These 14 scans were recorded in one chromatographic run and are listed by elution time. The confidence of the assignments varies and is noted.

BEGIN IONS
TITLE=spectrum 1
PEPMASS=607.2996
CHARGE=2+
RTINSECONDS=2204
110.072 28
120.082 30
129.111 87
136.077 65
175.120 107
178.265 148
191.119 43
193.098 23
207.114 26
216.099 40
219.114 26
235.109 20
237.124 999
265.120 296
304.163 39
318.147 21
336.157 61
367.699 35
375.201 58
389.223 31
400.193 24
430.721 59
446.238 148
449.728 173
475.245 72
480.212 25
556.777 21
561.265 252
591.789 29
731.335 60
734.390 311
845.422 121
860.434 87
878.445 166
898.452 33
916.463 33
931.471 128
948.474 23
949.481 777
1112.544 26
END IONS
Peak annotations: 175.120 [y1 +R], 304.163 [y2 +E], 375.201 [y3 +A], 265.120 [b2 +TY], 237.124 [a2], 136.077 [Imm-Y]
Call: TYNRM(+15.99)RAER selected as M+1, probability 35%

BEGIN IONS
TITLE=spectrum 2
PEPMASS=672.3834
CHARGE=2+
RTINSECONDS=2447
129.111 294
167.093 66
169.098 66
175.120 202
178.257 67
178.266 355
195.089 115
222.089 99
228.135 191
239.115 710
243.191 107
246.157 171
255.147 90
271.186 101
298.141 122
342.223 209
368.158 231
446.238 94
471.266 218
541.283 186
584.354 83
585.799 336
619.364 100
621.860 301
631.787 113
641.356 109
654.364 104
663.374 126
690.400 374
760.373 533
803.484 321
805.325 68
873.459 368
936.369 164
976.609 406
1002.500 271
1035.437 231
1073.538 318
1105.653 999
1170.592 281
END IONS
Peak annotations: 175.120 [y1 +R], 246.157 [y2 +A], 228.135 [b3 +GGI], 584.354 [b6 +VTR], 663.374 [precursor-NH3^2]
Call: GGIVTRVEDVAAR selected as M+1, probability 35%

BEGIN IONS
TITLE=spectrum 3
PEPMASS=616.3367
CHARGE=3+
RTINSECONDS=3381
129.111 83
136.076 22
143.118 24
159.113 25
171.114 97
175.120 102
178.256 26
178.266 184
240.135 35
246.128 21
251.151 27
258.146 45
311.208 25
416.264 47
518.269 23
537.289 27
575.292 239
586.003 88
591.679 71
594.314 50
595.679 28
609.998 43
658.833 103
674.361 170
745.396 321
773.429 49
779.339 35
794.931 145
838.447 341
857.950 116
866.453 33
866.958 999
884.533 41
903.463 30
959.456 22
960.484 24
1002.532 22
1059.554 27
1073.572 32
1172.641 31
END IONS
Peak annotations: -
Call: none found

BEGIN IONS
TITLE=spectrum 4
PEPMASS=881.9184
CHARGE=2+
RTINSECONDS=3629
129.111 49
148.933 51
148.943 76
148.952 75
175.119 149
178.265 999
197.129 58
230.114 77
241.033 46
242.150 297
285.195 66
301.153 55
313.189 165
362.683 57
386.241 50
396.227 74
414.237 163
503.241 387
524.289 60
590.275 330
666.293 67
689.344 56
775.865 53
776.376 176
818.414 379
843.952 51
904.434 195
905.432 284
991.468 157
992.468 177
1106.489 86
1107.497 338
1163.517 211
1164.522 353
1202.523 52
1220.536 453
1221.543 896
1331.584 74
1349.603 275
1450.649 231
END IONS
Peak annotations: 175.119 [y1 +R], 503.241 [y4 +PAC(+57.02)], 590.275 [y5 +S], 689.344 [y6 +V], 776.376 [y7 +S], 904.434 [y9 +GA], 991.468 [y10 +S], 1106.489 [y11 +N(+0.98)], 1163.517 [y12 +G], 1220.536 [y13 +G], 242.150 [b3 +GAL], 313.189 [b4 +A], 414.237 [b5 +T], 1202.523 [y13-H2O], 666.293 [y14-H2O^2], 396.227 [b5-H2O], 285.195 [a4], 386.241 [a5], 992.468 [y10+i]
Call: GALATEGGN(+0.98)SGASVSPAC(+57.02)R, probability 90%
Share of listed intensity explained: 42%

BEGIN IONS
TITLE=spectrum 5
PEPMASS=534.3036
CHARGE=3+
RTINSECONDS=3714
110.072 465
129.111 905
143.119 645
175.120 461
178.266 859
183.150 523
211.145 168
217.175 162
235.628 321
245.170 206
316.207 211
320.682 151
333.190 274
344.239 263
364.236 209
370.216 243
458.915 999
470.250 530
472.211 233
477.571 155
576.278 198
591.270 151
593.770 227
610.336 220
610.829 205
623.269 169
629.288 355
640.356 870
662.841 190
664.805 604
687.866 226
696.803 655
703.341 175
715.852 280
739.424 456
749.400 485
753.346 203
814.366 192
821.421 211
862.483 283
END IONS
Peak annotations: 175.120 [y1 +R], 333.190 [y3 +GT], 470.250 [y4 +H], 235.628 [y4^2], 640.356 [y6 +GL], 320.682 [y6^2], 739.424 [y7 +V], 370.216 [y7^2], 687.866 [y13^2], 458.915 [y13^3], 364.236 [b3 +LLH], 749.400 [b7], 862.483 [b8 +I], 610.336 [y12-H2O^2], 610.829 [y12-NH3^2], 110.072 [Imm-H]
Call: LLHQQ(+0.98)GAIVGLHGTR, probability 50%; LLHQ(+0.98)QGAIVGLHGTR, probability 45%

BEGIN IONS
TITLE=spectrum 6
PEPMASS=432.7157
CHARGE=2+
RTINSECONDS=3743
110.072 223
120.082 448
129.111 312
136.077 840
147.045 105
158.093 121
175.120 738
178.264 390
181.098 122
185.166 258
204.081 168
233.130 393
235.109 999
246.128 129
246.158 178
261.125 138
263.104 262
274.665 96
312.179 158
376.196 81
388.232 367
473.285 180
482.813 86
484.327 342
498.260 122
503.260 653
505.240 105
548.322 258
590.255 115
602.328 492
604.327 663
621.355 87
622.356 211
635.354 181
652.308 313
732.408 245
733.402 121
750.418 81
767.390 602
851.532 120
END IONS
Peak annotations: 175.120 [y1 +R], 246.158 [y2 +A], 388.232 [y4 +AA], 503.260 [y5 +N(+0.98)], 602.328 [y6 +V], 263.104 [b2 +DF], 158.093 [y1-NH3], 235.109 [a2], 120.082 [Imm-F]
Call: DFVN(+0.98)AAAR, probability 99%
Share of listed intensity explained: 37%

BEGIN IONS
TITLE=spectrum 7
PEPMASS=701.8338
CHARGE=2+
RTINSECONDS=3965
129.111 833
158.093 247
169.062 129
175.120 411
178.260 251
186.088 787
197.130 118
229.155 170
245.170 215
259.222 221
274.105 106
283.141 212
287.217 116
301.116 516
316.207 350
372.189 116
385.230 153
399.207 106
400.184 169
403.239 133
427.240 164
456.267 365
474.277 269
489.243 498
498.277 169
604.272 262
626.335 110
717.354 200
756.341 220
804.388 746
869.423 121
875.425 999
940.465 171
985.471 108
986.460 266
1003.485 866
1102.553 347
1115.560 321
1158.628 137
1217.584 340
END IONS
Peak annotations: 175.120 [y1 +R], 489.243 [y5], 604.272 [y6 +D], 717.354 [y7 +L], 804.388 [y8 +S], 875.425 [y9 +A], 1003.485 [y10 +Q], 1102.553 [y11 +V], 1217.584 [y12 +D], 186.088 [b2 +NA], 301.116 [b3 +D], 400.184 [b4 +V], 985.471 [y10-H2O], 986.460 [y10-NH3], 169.062 [b2-NH3], 158.093 [a2], 372.189 [a4]
Call: NADVQASLDGAADR, probability 99%
Share of listed intensity explained: 58%
Termini: one end was not made by the enzyme

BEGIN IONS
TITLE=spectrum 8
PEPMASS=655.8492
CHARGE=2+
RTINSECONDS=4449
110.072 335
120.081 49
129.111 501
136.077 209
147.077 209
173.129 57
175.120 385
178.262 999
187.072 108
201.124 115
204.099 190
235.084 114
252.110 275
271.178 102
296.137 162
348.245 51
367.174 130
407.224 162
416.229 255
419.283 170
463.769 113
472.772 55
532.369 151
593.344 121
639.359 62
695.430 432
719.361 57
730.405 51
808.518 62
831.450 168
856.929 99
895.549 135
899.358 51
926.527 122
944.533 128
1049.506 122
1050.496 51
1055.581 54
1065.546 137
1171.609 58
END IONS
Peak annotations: 147.077 [y1 +Q], 204.099 [y2 +G], 296.137 [b3 +TGH], 367.174 [b4 +A], 593.344 [b6 +IL], 730.405 [b7 +H], 831.450 [b8 +T], 416.229 [b8^2], 944.533 [b9 +L], 472.772 [b9^2], 187.072 [y2-NH3], 407.224 [b8-H2O^2], 926.527 [b9-H2O], 463.769 [b9-H2O^2], 110.072 [Imm-H], 136.077 [Imm-Y]
Call: TGHAILHTLYGQ, probability 99%
Share of listed intensity explained: 37%
Termini: one end was not made by the enzyme

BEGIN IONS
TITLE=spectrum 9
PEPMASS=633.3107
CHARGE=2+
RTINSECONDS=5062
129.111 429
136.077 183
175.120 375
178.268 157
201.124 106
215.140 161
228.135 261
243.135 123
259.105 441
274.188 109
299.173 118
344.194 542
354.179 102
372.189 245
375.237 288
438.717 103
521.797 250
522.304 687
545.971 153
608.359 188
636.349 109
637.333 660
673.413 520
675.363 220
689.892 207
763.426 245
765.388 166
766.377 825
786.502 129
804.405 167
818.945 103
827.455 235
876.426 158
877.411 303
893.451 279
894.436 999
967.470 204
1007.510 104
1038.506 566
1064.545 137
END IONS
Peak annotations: 175.120 [y1 +R], 274.188 [y2 +V], 375.237 [y3 +T], 522.304 [y4 +F], 637.333 [y5 +N(+0.98)], 766.377 [y6 +E], 894.436 [y7 +Q], 1064.545 [y9 +GL], 259.105 [b4], 372.189 [b5 +L], 876.426 [y7-H2O], 877.411 [y7-NH3], 438.717 [y7-H2O^2], 354.179 [b5-H2O], 344.194 [a5], 201.124 [TV internal], 228.135 [GGL internal], 299.173 [GLQ internal]
Call: SGGGLQEN(+0.98)FTVR, probability 98%
Share of listed intensity explained: 57%

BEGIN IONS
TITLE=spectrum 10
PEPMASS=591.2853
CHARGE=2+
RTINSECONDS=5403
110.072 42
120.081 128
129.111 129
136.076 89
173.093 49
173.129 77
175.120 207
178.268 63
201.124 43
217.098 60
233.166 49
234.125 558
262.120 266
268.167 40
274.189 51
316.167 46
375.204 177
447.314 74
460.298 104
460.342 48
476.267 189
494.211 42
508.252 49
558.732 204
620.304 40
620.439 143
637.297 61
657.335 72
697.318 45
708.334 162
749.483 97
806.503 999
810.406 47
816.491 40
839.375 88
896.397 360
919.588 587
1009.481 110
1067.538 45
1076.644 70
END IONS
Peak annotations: 175.120 [y1 +R], 508.252 [y4 +Q(+0.98)GF], 637.297 [y5 +E], 708.334 [y6 +A], 839.375 [y7 +M], 896.397 [y8 +G], 1009.481 [y9 +L], 173.093 [b2 +AT], 268.167 [b3-H2O], 120.081 [Imm-F]
Call: ATLGMAEQ(+0.98)GFR, probability 95%
Share of listed intensity explained: 22%

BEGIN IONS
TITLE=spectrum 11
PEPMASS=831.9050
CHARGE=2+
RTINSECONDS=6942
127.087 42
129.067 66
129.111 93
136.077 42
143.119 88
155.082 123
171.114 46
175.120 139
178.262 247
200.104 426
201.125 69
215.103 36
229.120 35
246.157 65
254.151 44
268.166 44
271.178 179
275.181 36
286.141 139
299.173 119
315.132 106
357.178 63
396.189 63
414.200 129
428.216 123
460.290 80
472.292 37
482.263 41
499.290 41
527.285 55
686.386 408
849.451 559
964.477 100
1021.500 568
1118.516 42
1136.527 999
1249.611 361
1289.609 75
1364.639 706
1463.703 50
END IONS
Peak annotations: 175.120 [y1 +R], 246.157 [y2 +A], 460.290 [y4 +TL], 686.386 [y6 +PE], 849.451 [y7 +Y], 964.477 [y8 +D], 1021.500 [y9 +G], 1136.527 [y10 +D], 1249.611 [y11 +I], 1364.639 [y12 +D], 1463.703 [y13 +V], 129.067 [b2 +GA], 200.104 [b3 +A], 299.173 [b4 +V], 414.200 [b5 +D], 527.285 [b6 +I], 1118.516 [y10-H2O], 396.189 [b5-H2O], 271.178 [a4], 499.290 [a6], 143.119 [AV-CO internal], 171.114 [AV internal], 201.125 [DI-CO internal], 215.103 [VD internal], 229.120 [DI internal], 286.141 [AVD internal], 357.178 [AAVD internal], 136.077 [Imm-Y]
Call: GAAVDIDGDYPETLAR, probability 99%
Share of listed intensity explained: 85%
Termini: one end was not made by the enzyme

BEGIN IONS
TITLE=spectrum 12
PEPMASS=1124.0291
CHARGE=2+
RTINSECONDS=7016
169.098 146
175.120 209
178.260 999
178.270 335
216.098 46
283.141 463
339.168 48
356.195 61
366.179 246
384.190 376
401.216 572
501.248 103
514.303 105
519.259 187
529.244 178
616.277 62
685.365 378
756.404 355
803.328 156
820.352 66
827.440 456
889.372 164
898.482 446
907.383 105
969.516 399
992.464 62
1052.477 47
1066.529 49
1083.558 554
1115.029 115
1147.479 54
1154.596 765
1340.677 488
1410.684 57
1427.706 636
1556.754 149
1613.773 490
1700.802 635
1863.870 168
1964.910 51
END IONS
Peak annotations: 175.120 [y1 +R], 401.216 [y3 +PE], 514.303 [y4 +L], 685.365 [y6 +GN], 756.404 [y7 +A], 827.440 [y8 +A], 898.482 [y9 +A], 969.516 [y10 +A], 1083.558 [y11 +N], 1154.596 [y12 +A], 1340.677 [y13 +W], 1427.706 [y14 +S], 1556.754 [y15 +E], 1613.773 [y16 +G], 1700.802 [y17 +S], 1863.870 [y18 +Y], 1964.910 [y19 +T], 169.098 [b2 +PA], 283.141 [b3 +N], 384.190 [b4 +T], 820.352 [b8], 907.383 [b9 +S], 1066.529 [y11-NH3], 1410.684 [y14-NH3], 366.179 [b4-H2O], 529.244 [b5-H2O], 616.277 [b6-H2O], 803.328 [b8-NH3], 889.372 [b9-H2O], 1147.479 [b11-NH3], 356.195 [a4], 1115.029 [precursor-H2O^2], 216.098 [NT internal]
Call: PANTYSGESWANAAAAGNLPER, probability 99%
Share of listed intensity explained: 84%

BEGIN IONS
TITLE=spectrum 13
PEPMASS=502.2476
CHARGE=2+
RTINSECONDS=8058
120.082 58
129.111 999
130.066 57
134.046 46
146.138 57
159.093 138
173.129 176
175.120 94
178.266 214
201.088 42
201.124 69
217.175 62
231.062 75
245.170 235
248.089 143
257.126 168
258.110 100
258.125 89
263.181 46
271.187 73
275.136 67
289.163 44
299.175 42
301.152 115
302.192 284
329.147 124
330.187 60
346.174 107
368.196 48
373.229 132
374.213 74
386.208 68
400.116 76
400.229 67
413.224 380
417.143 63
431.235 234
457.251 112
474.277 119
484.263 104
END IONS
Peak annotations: 134.046 [y1 +D], 248.089 [y2 +N], 201.124 [b2 +SL], 386.208 [b4 +QG], 231.062 [y2-NH3], 417.143 [y3-NH3], 368.196 [b4-H2O], 173.129 [a2], 159.093 [Imm-W]
Call: SLQGLAWND, probability 70%

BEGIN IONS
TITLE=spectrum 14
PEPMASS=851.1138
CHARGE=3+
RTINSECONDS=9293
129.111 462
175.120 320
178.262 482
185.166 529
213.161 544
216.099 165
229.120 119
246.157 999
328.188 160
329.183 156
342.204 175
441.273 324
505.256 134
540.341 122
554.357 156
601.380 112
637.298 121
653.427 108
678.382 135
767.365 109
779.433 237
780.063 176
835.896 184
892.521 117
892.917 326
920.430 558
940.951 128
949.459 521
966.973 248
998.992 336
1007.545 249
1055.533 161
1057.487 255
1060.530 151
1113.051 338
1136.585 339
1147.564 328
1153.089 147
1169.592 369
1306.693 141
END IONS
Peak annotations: 175.120 [y1 +R], 246.157 [y2 +A], 1055.533 [y19^2], 1113.051 [y20^2 +D], 1169.592 [y21^2 +L], 780.063 [y21^3], 213.161 [b2 +IV], 441.273 [b4 +LD], 1153.089 [b21^2], 185.166 [a2], 328.188 [VLD internal], 329.183 [AKE internal]
Call: IVLDPGFGFAKETAEENLELMAR selected as M+1, probability 35%

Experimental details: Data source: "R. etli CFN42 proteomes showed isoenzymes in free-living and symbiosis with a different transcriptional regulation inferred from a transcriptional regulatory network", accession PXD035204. Species: Rhizobium etli CFN 42. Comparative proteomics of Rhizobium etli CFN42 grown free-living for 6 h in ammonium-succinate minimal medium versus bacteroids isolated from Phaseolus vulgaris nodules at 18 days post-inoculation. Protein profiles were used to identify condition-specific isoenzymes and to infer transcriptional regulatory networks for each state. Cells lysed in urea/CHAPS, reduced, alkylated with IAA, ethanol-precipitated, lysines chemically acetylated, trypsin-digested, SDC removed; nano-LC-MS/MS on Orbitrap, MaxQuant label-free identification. Experimental condition: strain: CFN42; material: bacteroids from root nodules; setting: symbiosis with Phaseolus vulgaris; time: 18 days post-inoculation. The peptides come from proteins digested with trypsin. Recorded with HCD fragmentation (instrument: LTQ).